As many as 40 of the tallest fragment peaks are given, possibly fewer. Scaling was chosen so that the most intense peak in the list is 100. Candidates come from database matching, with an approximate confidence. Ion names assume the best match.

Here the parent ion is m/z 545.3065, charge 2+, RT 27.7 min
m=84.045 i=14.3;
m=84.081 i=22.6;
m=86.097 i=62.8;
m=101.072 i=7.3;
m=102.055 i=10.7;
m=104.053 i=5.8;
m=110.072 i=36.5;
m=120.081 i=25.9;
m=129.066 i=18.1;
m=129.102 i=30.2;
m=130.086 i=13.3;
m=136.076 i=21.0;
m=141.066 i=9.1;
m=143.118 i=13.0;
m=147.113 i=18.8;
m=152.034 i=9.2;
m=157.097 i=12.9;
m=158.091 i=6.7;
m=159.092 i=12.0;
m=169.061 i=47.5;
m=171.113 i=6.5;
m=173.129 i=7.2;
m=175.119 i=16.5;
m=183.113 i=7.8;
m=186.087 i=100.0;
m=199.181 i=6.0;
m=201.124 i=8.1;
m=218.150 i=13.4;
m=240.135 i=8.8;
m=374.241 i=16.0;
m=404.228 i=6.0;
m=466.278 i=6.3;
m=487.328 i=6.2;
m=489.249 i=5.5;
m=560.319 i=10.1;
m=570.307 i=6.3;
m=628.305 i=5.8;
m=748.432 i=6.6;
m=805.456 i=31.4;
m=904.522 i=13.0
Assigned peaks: 147.113 y1 +K; 218.150 y2 +A; 374.241 y4 +GV; 487.328 y5 +L; 748.432 y8 +GGF; 805.456 y9 +G; 904.522 y10 +V; 186.087 b2 +GQ; 129.102 y1-H2O; 130.086 y1-NH3; 201.124 y2-NH3; 169.061 b2-NH3; 158.091 a2; 143.118 int(LG-CO); 157.097 int(VG); 171.113 int(LG); 84.045 immonium Q-NH3; 84.081 immonium K-NH3; 86.097 immonium L/I; 101.072 immonium Q; 120.081 immonium F
Shortlist:
1. GQVGGGFLGVAK, probability 0.99
Modifications: none
Chemical formula: C49H80N14O14
Calculated monoisotopic mass: 1088.5978 Da
Mass error: +0.6 ppm
Explained intensity: 70%
Backbone bonds with an ion: 7 of 11
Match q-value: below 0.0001

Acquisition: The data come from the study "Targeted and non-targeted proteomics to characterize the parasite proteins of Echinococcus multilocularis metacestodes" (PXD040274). Species: Echinococcus multilocularis. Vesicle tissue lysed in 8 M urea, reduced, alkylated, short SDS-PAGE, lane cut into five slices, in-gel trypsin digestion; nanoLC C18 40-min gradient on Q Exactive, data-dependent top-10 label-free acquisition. Sample details: material: metacestode vesicle tissue; method: nanoLC C18, Q Exactive, data-dependent label-free. The sample was digested using trypsin. The experiment used HCD for fragmentation.